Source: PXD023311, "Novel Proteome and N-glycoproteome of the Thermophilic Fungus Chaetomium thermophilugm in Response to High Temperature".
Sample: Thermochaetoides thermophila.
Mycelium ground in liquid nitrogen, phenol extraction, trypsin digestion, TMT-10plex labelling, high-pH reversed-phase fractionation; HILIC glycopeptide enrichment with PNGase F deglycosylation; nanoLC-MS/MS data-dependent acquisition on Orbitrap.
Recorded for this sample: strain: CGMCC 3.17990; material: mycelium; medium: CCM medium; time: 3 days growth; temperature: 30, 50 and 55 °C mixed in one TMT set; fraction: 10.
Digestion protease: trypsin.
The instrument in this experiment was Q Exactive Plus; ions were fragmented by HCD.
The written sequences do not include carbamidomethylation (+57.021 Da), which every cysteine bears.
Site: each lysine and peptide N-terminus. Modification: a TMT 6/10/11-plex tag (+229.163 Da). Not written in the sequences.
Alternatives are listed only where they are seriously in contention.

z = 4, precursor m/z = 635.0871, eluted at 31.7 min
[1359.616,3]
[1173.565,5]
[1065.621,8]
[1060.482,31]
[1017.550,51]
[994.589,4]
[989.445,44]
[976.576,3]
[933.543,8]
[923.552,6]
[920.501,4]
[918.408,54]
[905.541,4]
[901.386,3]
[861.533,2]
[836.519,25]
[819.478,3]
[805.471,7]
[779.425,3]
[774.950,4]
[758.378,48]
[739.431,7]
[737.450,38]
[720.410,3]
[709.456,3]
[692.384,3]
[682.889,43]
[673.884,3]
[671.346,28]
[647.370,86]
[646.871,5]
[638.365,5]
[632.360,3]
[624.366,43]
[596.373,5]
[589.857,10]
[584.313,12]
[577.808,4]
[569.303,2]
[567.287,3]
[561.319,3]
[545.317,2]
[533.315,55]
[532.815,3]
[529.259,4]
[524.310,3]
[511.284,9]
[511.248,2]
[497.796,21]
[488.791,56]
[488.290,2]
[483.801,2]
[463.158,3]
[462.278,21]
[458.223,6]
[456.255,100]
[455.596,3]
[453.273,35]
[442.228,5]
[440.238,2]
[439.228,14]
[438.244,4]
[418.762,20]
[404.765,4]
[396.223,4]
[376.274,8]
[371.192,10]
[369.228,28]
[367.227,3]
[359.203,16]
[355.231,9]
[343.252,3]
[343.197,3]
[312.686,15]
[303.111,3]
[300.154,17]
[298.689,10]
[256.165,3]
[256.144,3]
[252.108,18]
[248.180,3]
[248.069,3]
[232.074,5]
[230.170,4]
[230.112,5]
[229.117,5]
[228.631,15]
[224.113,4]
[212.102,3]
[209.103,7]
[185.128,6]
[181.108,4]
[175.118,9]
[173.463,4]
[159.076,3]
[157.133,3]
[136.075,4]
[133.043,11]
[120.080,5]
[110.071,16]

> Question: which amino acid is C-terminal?
R, that is, arginine.

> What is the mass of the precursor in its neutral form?
Mass (neutral) 2536.319 Da, computed as (m/z − 1.00728) × 4.

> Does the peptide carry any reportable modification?
No, none to report.

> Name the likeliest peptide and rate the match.
HSGLLVSAALDALAACSSQPPSR
Certainty: high, 99%

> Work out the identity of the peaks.
456.255	y4
647.370	b11 2+
488.791	b8-H2O 2+
533.315	b9 2+
918.408	y8
758.378	y7
989.445	y9
682.889	b12 2+
624.366	b4
737.450	b5
453.273	b7-H2O 2+
1060.482	y10
369.228	b5 2+
671.346	y6
836.519	b6
462.278	b7 2+
497.796	b8 2+
418.762	b6 2+
300.154	ALD internal
110.071	Imm-H
359.203	y3
312.686	b4 2+
228.631	y4 2+
439.228	y4-NH3
584.313	y5
133.043	Imm-C(cam)
589.857	b10 2+
371.192	AALD internal
511.284	b3
175.118	y1
1065.621	b9
739.431	b13 2+
185.128	AL internal
923.552	b7
596.373	a4
230.112	SAA internal
1173.565	y11
229.117	LD internal
638.365	b11-H2O 2+
232.074	AC internal
230.170	tag ion
774.950	b14 2+
438.244	y4-H2O
994.589	b8
905.541	b7-H2O
367.227	b1
157.133	AL-CO internal
567.287	y5-NH3
159.076	SA internal
709.456	a5
976.576	b8-H2O
248.069	CS internal
524.310	b9-H2O 2+
673.884	b12-H2O 2+
256.144	b3 2+
212.102	SAA-H2O internal
901.386	y8-NH3
303.111	AAC internal
256.165	AAL internal
343.197	SAAL internal
463.158	CSSQ internal

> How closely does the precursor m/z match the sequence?
Using the theoretical m/z of 635.0890, one obtains an error of -3.1 ppm.

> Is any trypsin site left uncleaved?
None present.